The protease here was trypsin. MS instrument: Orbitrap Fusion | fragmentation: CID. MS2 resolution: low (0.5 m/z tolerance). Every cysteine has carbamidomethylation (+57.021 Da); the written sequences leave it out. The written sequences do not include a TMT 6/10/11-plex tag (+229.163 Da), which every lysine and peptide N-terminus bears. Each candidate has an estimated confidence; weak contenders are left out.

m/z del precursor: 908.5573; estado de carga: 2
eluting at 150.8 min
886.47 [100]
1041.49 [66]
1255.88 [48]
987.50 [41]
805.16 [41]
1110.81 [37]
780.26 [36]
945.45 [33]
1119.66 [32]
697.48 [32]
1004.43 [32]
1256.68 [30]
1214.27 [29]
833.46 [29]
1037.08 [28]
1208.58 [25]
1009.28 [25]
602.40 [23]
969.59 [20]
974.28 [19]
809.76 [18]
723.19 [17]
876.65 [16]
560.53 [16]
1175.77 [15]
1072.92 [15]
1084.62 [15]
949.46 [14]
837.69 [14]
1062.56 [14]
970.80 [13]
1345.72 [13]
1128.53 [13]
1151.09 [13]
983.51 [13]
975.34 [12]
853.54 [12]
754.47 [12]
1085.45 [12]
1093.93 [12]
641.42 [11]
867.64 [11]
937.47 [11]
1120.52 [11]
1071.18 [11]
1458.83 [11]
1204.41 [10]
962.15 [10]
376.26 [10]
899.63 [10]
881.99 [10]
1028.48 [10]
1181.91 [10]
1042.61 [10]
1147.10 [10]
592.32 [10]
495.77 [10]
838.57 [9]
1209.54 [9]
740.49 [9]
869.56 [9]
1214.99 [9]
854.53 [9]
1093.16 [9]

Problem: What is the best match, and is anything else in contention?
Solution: QLGLLLHDAIQIPR 99%

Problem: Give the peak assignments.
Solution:
mz,ion
641.42,b4
697.48,y6
754.47,b5
867.64,b6
899.63,prec-H2O++
949.46,y8
1004.43,b7
1062.56,y9
1119.66,b8
1120.52,b8 M+1
1175.77,y10
1345.72,y12
1458.83,y13